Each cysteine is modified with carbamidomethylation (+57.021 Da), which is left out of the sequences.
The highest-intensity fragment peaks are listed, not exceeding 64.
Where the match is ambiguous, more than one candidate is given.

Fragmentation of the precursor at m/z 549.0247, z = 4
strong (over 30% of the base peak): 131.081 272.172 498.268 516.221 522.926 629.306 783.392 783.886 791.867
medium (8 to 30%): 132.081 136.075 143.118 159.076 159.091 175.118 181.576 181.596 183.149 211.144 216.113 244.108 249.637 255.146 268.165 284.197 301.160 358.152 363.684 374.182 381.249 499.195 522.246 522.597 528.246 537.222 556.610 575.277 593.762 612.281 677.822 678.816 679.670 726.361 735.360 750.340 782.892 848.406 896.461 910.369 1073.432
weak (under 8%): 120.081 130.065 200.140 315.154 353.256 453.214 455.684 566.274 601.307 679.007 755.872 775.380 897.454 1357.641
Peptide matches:
* SAGWNIPIGLLYCDLPEPR and a sodium ion in place of a proton (+21.982 Da), position not fixed by the fragments: 90%
From protein: Serotransferrin (TF, P02787); Position in protein: 144-162
Ions assigned: 498.268 y4, 272.172 y2, 516.221 b5, 131.081 a2, 629.306 b6, 783.392 y13²⁺ isotope, 183.149 internal IP-CO, 249.637 y4²⁺, 159.091 Imm-W, 782.892 y13²⁺, 136.075 Imm-Y, 244.108 internal GW, 159.076 b2, 358.152 internal GWN, 726.361 b7, 268.165 internal PIG, 216.113 internal GW-CO, 255.146 y2-NH3, 612.281 b6-NH3, 175.118 y1, 211.144 internal IP, 896.461 b9, 284.197 internal IGL, 677.822 y11²⁺, 381.249 internal IPIG, 499.195 b5-NH3, 601.307 a6

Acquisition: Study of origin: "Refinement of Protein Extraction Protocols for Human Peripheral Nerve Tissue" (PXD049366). Organism(s): Homo sapiens. Methods study comparing protein extraction protocols for fresh-frozen human sural nerve tissue: 8 M urea versus RIPA buffer, homogenised by Bioruptor sonication or Bullet Blender, plus a combined RIPA-then-urea Bullet Blender protocol. The combined protocol was also applied to different tissue amounts (0.6 to 10 mg) from the same nerve to find the minimum input giving consistent protein identification. Sample details: material: sural nerve tissue, fresh frozen; extract: 8 M urea, Bioruptor sonication. The proteins underwent trypsin digestion. The peptide ions were fragmented by HCD; the mass spectrometer was Orbitrap Eclipse.